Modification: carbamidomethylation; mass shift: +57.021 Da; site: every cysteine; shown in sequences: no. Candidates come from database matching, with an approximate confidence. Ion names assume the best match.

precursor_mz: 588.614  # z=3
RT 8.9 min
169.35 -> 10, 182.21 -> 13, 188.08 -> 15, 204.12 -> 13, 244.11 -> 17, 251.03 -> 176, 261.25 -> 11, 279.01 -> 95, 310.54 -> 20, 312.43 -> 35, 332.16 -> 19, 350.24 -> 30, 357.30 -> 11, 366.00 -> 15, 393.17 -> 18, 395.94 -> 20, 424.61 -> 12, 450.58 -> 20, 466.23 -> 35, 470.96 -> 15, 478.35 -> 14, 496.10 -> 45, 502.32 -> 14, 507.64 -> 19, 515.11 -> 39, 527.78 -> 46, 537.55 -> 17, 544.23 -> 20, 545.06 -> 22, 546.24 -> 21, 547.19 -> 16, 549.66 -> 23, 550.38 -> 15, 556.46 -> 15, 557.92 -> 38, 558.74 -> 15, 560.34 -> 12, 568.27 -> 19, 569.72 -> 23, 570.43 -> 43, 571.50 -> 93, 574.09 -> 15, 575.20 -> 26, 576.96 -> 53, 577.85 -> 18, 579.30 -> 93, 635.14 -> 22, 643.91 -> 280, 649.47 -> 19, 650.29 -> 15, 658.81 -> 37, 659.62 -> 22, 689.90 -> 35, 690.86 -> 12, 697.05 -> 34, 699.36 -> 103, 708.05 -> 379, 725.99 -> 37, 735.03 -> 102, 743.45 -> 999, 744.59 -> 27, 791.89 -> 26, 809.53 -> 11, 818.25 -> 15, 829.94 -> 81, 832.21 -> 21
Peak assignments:
* 251.03 = a2
* 279.01 = b2
* 350.24 = b3
* 575.20 = b5-NH3
* 643.91 = y13(2+)
* 708.05 = y14(2+)
* 743.45 = y15(2+)
Assignment: DYAQNGSEAQAGKPAEK
How sure: 99%
PTMs: none; Elemental formula: C73H114N22O29; Calculated mass: 1762.8122 Da; Matched intensity: 54%; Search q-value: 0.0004; Protein's organism: Acetobacterium wieringae

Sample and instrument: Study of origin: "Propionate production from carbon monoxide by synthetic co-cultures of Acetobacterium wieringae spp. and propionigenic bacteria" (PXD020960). The study's record names Acetobacterium wieringae and Anaerotignum neopropionicum DSM 3847. The sample: strain: Acetobacterium wieringae strain JM + Anaerotignum neopropionicum DSM 3847; material: cell pellet; treatment: carbon monoxide with 20 mM acetate; medium: basal medium with 1 mM formate, 0.1 g/L yeast extract, 20 mM acetate, CO/N2/CO2 (50:30:20) headspace; time: day 4; extract: SDS lysate, in-gel trypsin digest; fraction: gel slice 2. Proteins were cut into peptides with trypsin. Precursors were fragmented using CID; instrument: LTQ Orbitrap. Expect fragment mass errors of up to 0.5 m/z.